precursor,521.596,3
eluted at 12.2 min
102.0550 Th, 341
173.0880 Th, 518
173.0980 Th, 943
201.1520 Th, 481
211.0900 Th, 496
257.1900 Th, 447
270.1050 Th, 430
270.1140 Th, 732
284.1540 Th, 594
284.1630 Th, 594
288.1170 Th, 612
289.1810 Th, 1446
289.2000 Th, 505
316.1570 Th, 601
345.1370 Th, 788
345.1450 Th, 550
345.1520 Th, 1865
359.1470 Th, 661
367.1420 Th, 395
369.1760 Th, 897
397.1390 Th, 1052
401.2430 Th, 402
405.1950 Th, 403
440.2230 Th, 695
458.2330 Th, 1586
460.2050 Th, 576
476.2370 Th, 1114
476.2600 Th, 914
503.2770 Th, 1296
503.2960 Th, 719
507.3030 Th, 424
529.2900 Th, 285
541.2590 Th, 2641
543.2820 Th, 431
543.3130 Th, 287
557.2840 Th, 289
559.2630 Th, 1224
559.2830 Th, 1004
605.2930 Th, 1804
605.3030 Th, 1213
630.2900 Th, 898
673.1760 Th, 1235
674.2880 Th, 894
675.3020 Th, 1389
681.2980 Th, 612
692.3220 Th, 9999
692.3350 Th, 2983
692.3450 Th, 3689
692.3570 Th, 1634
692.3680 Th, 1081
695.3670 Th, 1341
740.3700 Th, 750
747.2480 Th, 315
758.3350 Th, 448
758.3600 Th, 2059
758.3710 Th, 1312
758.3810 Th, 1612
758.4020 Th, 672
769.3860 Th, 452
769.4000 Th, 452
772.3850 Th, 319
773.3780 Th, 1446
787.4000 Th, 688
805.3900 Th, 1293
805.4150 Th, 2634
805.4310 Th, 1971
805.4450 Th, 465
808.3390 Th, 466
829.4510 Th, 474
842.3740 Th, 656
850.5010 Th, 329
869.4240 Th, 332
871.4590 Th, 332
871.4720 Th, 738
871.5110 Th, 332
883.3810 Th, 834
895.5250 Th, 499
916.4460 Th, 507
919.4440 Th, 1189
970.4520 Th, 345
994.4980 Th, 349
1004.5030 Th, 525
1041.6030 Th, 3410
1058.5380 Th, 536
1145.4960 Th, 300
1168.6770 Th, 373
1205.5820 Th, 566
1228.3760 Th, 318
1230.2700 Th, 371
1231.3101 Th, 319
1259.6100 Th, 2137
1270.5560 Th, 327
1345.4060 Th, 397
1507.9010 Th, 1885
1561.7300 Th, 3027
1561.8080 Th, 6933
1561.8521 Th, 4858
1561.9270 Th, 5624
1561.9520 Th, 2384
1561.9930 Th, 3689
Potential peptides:
  TAVDTAAQISEQKSN - fairly high, 90%
Mods: none; Chemical formula: C63H107N19O27; Theoretical neutral mass: 1561.7584 Da; Backbone bonds with an ion: 5 of 14; Protein match: HLA class I histocompatibility antigen, alpha chain E (HLA-E, P13747); Residues: 155-169; Protein's organism: Homo sapiens; Measured neutral mass: 1561.766 Da; Order taken from the database: T1-A6, A7-Q8, Q12-N15
Assigned peaks: {"476.24": "y4", "605.29": "y5", "692.32": "y6", "805.42": "y7", "1004.50": "y9", "559.26": "b6", "758.37": "b8", "871.46": "b9", "458.23": "y4-18", "675.30": "y6-17", "787.40": "y7-18", "916.45": "y8-17", "369.18": "b4-18", "541.26": "b6-18", "740.37": "b8-18", "102.06": "imm. E"}

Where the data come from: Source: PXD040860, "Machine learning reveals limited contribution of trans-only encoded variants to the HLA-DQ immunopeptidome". organism=Homo sapiens. Experimental condition: run type: fraction series; strain: IHW09090; material: HLA-homozygous B lymphoblastoid cells; medium: RPMI with 15% fetal bovine serum and sodium pyruvate; extract: HLA-DQ-bound peptides (SPVL3 antibody affinity eluate); fraction: RP-HPLC fraction 16. The experiment did not involve protease digestion of the sample. Recorded on TripleTOF 5600.